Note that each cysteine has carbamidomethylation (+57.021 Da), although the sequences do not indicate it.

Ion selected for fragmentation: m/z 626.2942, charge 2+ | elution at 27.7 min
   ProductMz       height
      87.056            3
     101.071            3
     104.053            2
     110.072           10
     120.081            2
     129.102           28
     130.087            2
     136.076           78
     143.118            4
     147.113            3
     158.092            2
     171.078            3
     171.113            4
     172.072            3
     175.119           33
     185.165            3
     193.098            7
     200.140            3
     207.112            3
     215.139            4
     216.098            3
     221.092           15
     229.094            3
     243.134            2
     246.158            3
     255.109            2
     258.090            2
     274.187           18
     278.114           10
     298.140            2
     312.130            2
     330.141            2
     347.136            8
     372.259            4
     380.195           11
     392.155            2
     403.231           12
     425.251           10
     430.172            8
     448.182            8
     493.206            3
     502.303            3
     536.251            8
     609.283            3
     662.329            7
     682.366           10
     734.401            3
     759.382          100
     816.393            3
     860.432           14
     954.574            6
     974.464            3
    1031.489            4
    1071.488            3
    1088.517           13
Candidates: {"YGGNTPCVEVR": "confident, 99%"}
Calculated mass: 1250.5714 Da
Precursor error: +2.0 ppm
Matched intensity: 70%
Bond coverage: 10 of 10
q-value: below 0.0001
Protein: Metallo-beta-lactamase family protein (MXAN_4214, Q1D4N4)
Location: 24-34
Protein's organism: Myxococcus xanthus
Order not fixed by the main ion series: none
Ion assignments: 87.056 imm N; 136.076 imm Y; 158.092 y1-NH3; 172.072 internal-GN; 175.119 y1; 193.098 a2; 216.098 internal-NT; 221.092 b2; 229.094 internal-GGN; 258.090 internal-PC; 274.187 y2; 278.114 b3; 330.141 internal-GGNT; 380.195 y6++; 392.155 b4; 403.231 y3; 493.206 b5; 502.303 y4; 536.251 y10-NH3++; 662.329 y5; 759.382 y6; 860.432 y7; 1031.489 y9; 1071.488 y10-NH3; 1088.517 y10

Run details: Biological source: Myxococcus xanthus DK 1622. Experimental condition: strain: DK1622 derivative. The peptides result from digestion with trypsin. Analysis was carried out on Q Exactive.